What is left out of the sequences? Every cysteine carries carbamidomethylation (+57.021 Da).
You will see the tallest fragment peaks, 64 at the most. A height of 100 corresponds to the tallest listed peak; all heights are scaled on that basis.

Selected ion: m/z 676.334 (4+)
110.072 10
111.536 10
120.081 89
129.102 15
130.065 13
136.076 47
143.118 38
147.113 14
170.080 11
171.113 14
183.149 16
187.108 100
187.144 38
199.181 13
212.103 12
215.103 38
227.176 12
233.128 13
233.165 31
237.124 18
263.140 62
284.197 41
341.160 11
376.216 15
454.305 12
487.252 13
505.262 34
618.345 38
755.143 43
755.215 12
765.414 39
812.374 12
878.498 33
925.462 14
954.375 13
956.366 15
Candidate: DVTYEEAKQFAEENGLLFLEASAK, probability 0.90
PTMs: none
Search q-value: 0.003
Peaks accounted for: y1 (147.11), y4 (376.22), y5 (505.26), y6 (618.35), y7 (765.41), y8 (878.50), b2 (215.10), y1-H2O (129.10), y5-H2O (487.25), a2 (187.11), internal GL-CO (143.12), internal GL (171.11), internal LL-CO (199.18), internal LL (227.18), internal GLL (284.20), imm(F) (120.08), imm(Y) (136.08)

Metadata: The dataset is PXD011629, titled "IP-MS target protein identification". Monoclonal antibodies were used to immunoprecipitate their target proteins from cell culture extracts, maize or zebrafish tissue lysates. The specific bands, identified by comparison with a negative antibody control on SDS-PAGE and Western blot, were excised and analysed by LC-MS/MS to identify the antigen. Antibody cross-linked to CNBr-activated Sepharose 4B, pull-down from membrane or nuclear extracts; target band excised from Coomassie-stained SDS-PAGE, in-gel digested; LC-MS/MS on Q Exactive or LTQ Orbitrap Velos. Sample details: material: SDS-PAGE gel band of immunoprecipitate; treatment: immunoprecipitation with monoclonal antibody; extract: antibody pull-down, in-gel digest. Digest: trypsin. The experiment used HCD for fragmentation.